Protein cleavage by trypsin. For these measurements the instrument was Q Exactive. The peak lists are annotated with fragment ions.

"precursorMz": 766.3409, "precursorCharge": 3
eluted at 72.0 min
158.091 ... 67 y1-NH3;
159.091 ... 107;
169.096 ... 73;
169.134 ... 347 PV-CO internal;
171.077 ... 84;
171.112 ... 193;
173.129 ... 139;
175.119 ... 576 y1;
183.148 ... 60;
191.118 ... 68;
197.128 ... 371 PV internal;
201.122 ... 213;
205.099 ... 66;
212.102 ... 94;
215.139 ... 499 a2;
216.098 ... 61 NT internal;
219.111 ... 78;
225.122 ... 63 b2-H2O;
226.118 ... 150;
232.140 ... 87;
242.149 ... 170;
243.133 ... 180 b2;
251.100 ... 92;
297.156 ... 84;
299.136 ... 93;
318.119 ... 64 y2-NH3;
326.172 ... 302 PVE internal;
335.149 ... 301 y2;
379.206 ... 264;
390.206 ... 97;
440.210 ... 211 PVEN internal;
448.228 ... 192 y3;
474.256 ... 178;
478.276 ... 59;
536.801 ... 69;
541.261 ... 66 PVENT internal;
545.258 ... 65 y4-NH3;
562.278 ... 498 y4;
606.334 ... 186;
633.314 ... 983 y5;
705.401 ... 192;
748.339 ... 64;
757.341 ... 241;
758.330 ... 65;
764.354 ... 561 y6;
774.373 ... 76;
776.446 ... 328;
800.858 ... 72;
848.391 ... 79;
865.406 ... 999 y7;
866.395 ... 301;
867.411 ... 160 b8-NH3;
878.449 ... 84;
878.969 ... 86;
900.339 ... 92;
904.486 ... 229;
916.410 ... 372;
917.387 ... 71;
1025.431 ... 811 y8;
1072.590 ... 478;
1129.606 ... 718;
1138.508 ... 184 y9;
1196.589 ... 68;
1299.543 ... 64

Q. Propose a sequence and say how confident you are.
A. ELPVENTTDC[Carbamidomethyl]LC[Carbamidomethyl]TMANIC[Carbamidomethyl]R
Match probability: 0.99

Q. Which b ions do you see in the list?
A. b2.